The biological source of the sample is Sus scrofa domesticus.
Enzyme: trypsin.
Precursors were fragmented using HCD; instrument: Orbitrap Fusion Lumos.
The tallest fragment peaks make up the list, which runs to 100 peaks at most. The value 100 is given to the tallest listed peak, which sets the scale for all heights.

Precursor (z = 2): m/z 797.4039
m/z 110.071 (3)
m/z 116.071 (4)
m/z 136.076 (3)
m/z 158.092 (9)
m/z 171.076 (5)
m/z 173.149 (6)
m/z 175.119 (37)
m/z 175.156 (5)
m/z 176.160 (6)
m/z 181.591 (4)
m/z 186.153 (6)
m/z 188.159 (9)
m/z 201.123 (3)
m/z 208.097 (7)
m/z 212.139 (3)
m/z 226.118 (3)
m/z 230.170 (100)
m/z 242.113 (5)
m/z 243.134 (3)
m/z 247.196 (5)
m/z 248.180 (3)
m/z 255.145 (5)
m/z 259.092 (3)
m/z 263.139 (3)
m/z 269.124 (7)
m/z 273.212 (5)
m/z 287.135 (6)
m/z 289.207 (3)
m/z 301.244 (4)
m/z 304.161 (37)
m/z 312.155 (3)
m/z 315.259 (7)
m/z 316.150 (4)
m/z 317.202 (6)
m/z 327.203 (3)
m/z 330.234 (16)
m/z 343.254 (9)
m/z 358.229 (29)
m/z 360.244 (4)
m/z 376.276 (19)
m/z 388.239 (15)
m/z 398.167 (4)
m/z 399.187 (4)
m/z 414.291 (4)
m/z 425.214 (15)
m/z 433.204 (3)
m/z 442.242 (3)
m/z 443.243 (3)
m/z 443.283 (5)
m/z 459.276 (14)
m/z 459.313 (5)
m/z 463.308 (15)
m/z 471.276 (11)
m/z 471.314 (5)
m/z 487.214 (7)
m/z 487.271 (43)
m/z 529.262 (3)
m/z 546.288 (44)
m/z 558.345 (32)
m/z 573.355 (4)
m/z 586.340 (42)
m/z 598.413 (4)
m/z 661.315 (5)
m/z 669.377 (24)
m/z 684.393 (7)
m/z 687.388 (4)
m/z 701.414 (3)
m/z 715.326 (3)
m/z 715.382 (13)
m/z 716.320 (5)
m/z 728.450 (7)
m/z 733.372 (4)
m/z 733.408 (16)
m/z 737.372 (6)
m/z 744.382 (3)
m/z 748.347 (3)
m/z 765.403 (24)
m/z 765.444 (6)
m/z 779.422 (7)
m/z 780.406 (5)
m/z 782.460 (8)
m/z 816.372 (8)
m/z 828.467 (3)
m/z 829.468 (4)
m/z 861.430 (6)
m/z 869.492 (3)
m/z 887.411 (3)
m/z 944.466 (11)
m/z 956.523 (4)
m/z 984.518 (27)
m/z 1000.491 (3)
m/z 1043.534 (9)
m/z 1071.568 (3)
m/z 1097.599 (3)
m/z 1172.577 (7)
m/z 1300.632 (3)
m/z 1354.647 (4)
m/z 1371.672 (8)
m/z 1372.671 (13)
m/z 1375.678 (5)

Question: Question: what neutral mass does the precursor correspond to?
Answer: 1592.793 Da, found by subtracting 1.00728 from the m/z and multiplying the difference by 2.

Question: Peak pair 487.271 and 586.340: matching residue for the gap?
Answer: The spacing comes out at 99.069. That corresponds to valine (V), residue mass 99.068.

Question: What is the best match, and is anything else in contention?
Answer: [+229.1629]-QEVM[+15.9949]ISDLEER, 99%

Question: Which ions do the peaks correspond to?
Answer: y1-NH3 (158.092); y1 (175.119); cleaved tag (230.170); y2-NH3 (287.135); y2 (304.161); int(ISD) (316.150); a1 (330.234); b1 (358.229); y3 (433.204); a2 (459.276); b2 (487.271); y4-NH3 (529.262); y4 (546.288); a3 (558.345); b3 (586.340); y5 (661.315); b4-CH4SO (669.377); b4 (733.372); y6 (748.347); precursor-CH4SO²⁺ (765.403); b5-CH4SO (782.460); y7 (861.430); b6-CH4SO (869.492); y8-CH4SO (944.466); b7-CH4SO (984.518); y9-CH4SO (1043.534); b8-CH4SO (1097.599); y10-CH4SO (1172.577)

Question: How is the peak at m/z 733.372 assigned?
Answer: That's b4 at m/z 733.372, in other words the first 4 residues (QEVM), charge 1+.

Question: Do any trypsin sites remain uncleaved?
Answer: No site was missed.